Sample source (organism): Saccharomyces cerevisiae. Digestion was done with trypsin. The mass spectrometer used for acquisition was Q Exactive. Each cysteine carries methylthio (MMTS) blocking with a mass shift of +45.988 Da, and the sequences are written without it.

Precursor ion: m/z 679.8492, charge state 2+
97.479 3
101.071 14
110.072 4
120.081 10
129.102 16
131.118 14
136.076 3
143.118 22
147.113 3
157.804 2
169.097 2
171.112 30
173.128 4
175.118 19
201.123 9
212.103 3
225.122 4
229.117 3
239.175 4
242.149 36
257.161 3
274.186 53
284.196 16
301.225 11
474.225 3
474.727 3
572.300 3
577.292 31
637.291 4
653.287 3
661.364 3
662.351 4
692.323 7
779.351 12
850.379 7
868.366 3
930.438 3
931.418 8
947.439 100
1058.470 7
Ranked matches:
  AVLQPASN[+0.9840]STDVR (very high, 99%)
Monoisotopic mass: 1357.6838 Da
Matched intensity: 75%
Bond coverage: 9 of 12
Source protein: eIF-2-alpha kinase activator GCN1 (GCN1, P33892)
Observed mass: 1357.684 Da
Labelled peaks: 947.44 y9, 274.19 y2, 242.15 int. LQ, 577.29 y5, 171.11 b2, 143.12 a2, 175.12 y1, 284.20 b3, 101.07 imm. Q, 779.35 y7, 1058.47 y10-NH3, 850.38 y8, 692.32 y6, 257.16 y2-NH3, 474.73 y9++ iso1, 474.23 y9++, 169.10 int. PA